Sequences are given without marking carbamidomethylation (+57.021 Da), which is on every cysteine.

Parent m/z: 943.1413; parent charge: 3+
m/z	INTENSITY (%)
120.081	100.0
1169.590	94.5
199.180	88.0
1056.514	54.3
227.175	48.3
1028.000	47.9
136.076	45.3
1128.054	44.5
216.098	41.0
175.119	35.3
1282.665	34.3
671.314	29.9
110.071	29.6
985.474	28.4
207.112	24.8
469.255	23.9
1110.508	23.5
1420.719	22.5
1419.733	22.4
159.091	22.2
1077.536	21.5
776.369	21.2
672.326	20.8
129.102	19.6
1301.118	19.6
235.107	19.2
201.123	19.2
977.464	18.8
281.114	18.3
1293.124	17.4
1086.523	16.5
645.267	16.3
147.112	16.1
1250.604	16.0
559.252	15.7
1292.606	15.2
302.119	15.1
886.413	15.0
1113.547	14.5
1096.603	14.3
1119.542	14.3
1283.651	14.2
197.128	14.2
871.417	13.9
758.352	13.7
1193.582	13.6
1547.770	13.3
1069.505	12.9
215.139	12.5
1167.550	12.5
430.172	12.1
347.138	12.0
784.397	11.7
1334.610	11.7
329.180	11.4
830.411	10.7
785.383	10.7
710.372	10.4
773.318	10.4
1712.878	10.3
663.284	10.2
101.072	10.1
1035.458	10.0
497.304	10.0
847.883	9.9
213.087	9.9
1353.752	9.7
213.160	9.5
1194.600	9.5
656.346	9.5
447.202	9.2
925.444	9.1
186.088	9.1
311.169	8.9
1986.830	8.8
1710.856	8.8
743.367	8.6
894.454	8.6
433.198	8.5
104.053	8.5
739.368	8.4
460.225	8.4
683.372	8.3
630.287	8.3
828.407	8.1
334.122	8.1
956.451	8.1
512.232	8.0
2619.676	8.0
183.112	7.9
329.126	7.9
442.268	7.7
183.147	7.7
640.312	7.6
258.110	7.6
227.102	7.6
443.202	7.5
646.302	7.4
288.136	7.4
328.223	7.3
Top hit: LLTNMTVTNEYQHILANSISDFFR (0.99)
Mods: none
Elemental formula: C126H195N33O39S
Precursor mass error: +0.4 ppm
Cleavages seen: 17 of 23
Taxon: Mus musculus
Annotation:
- immonium Q, 101.072
- immonium M, 104.053
- immonium H, 110.071
- immonium F, 120.081
- immonium Y, 136.076
- y1, 175.119
- internal TV-H2O, 183.112
- internal AN, 186.088
- internal LT-H2O, 197.128
- a2, 199.180
- internal TV, 201.123
- internal LT, 215.139
- internal TN, 216.098
- b2, 227.175
- internal LTN-H2O, 311.169
- b3, 328.223
- internal TNM-H2O, 329.126
- internal LTN, 329.180
- internal TNM, 347.138
- b4, 442.268
- internal LTNM, 460.225
- y3, 469.255
- b6-H2O, 656.346
- y5, 671.314
- y12++, 710.372
- y6, 784.397
- y16++, 977.464
- y8, 985.474
- y17++, 1028.000
- y9, 1056.514
- y18++, 1077.536
- y19-NH3++, 1119.542
- y19++, 1128.054
- y10, 1169.590
- y20++, 1193.582
- y21++, 1250.604
- y11, 1282.665
- y22-NH3++, 1292.606
- y22++, 1301.118
- y12, 1419.733
- y14, 1710.856

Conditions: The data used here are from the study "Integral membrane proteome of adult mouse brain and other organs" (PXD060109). The sample was obtained from Mus musculus. Conditions of this sample: genotype: wild type; material: spleen; extract: integral membrane fraction (carbonate-extracted); time: adult. enzyme=trypsin.